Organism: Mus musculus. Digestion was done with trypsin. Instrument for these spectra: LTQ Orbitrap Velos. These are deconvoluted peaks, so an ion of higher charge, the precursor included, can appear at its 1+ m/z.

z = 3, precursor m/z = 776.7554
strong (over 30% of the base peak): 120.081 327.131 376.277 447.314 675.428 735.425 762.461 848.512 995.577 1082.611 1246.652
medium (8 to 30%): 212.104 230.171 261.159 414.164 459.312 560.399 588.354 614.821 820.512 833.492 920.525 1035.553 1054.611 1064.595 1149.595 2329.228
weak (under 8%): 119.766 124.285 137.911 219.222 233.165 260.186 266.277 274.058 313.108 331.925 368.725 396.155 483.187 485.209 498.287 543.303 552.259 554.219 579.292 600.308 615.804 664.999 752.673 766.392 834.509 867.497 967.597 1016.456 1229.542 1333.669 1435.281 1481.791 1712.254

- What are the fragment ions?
  y1 376.28
y2 447.31
y3 560.40
y4 675.43
y5 762.46
y6 833.49
y7 920.53
y8 1035.55
y9 1149.60
y10 1246.65
y11 1333.67
b2 459.31
b3 588.35
b4 735.43
b5 848.51
b6 995.58
b6^2 498.29
b7 1082.61
y10-H2O^2 614.82
b7-H2O 1064.60
a5 820.51
a7 1054.61
internal-PN 212.10
internal-FL-CO 233.17
internal-FL 261.16
internal-PND 327.13
internal-SPND 414.16
Imm-F 120.08
tag ion 230.17

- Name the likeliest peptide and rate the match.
  TK(+229.16)EFLFSPNDSASDIAK(+229.16) 0.98

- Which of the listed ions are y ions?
  y1, y2, y3, y4, y5, y6, y7, y8, y9, y10 and y11.

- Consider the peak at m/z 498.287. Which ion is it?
  m/z 498.287 represents b6^2, namely the first 6 residues (TKEFLF), charge 2+.

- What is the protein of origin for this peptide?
  Ubiquitin-like protein 3 (Ubl3, Q9Z2M6), residues 21 to 37.